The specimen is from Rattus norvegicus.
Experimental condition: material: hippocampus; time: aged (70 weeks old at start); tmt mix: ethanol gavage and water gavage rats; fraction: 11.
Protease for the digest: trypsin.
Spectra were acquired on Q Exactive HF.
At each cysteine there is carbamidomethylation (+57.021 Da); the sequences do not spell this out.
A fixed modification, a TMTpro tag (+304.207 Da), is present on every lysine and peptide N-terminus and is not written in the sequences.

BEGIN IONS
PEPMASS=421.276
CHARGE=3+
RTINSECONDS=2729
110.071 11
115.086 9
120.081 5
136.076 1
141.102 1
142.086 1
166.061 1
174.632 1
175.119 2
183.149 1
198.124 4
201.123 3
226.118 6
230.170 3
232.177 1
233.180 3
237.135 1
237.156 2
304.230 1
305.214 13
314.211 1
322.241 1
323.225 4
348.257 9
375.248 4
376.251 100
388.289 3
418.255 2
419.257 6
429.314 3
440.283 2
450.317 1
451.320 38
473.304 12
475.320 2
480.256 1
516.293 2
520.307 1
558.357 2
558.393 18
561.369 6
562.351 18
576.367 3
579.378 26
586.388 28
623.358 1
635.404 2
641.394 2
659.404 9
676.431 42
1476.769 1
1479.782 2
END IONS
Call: APLPGAK - high, 99%
Chemical formula: C46[13C]14H102N10[15N]4O14 | Cleavages seen: 5 of 6 | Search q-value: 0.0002
Annotated peaks:
y1 451.320
y3 579.378
y4 676.431
b1 376.251
b2 473.304
b3 586.388
y3-H2O 561.369
y3-NH3 562.351
y4-NH3 659.404
a1 348.257
a3 558.393
int. PGA 226.118
intact tag 305.214